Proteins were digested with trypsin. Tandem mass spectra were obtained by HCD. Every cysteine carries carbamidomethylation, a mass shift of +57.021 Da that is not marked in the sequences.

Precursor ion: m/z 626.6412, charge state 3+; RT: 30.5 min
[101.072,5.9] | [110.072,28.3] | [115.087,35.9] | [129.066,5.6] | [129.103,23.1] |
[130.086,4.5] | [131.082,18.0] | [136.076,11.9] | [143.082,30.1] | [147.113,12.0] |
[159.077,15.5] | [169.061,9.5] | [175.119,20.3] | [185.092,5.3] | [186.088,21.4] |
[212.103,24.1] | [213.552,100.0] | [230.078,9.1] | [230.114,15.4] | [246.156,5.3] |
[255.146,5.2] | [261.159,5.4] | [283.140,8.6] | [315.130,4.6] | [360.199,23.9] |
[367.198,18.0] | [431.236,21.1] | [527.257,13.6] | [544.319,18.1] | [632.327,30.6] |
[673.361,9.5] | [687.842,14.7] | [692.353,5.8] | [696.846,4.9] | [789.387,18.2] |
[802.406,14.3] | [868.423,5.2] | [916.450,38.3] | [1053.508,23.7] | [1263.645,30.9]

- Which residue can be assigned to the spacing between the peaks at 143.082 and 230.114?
  The interval measures 87.032 and matches serine (S), residue mass 87.032.

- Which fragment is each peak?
  916.450 is y9 | 115.087 is a2 | 1263.645 is y12 | 632.327 is y12^2 | 143.082 is b2 | 110.072 is Imm-H | 212.103 is b3-H2O | 360.199 is y4 | 1053.508 is y10 | 186.088 is GQ internal | 431.236 is y5 | 175.119 is y1 | 789.387 is y15^2 | 544.319 is y6 | 131.082 is AS-CO internal | 159.077 is AS internal | 230.114 is b3 | 687.842 is y13-H2O^2 | 802.406 is y8 | 527.257 is y10^2 | 673.361 is y7 | 283.140 is b4-H2O | 101.072 is Imm-Q | 129.066 is AG internal | 868.423 is y17^2 | 696.846 is y13^2 | 315.130 is GQE internal

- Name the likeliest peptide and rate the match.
  AASAGQEPLHNEELAGAGR
Match confidence: 99%
Lower-ranked matches: none

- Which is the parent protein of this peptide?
  DDRGK domain-containing protein 1 (DDRGK1, Q96HY6, Homo sapiens), residues 28 to 46.